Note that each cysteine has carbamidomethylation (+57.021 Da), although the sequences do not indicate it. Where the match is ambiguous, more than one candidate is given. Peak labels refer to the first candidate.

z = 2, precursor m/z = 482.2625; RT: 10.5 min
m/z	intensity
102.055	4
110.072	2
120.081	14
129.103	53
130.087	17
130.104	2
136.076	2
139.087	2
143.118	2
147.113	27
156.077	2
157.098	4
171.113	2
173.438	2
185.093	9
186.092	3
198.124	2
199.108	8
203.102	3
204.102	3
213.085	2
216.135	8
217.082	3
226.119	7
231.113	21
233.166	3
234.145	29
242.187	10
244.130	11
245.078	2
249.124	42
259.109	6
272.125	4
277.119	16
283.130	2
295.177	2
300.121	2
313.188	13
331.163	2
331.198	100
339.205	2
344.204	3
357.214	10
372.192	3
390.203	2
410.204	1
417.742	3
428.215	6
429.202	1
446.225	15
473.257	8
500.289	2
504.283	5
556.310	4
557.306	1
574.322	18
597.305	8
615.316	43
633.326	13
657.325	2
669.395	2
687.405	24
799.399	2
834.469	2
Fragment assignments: y1 +K at 147.113 | y2 +S at 234.145 | y3 +P at 331.198 | y4 +D at 446.225 | y5 +K at 574.322 | y6 +L at 687.405 | y6++ at 344.204 | y7 +F at 834.469 | y7++ at 417.742 | b2 +EF at 277.119 | b3 +L at 390.203 | b5 +KD at 633.326 | y1-H2O at 129.103 | y1-NH3 at 130.087 | y2-H2O at 216.135 | y3-H2O at 313.188 | y4-H2O at 428.215 | y4-NH3 at 429.202 | y5-H2O at 556.310 | y6-H2O at 669.395 | b2-H2O at 259.109 | b3-H2O at 372.192 | b4-H2O at 500.289 | b5-H2O at 615.316 | b7-H2O at 799.399 | a1 at 102.055 | a2 at 249.124 | prec-H2O++ at 473.257 | int PS-CO at 157.098 | int PS at 185.093 | int LK at 242.187 | int KD at 244.130 | int DPS at 300.121 | int LKD at 357.214 | int FLKD at 504.283 | imm F at 120.081 | y1-H2O iso1 at 130.104
Sequence: EFLKDPSK [99%]
Molecular formula: C44H70N10O14 | Share of listed intensity explained: 85% | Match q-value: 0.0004 | Measured neutral mass: 962.510 Da | Order not shown by the fragments: none

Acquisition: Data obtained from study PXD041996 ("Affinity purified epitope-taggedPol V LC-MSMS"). The analysed material came from Arabidopsis thaliana. Anti-FLAG affinity purification of Pol V from T87 cells, anion exchange, filter-aided urea/IAA processing, trypsin digestion; C18 nanoLC 60 min gradient, Q Exactive data-dependent top 10 HCD. The proteins had been digested by trypsin. Data were collected with HCD fragmentation on Q Exactive.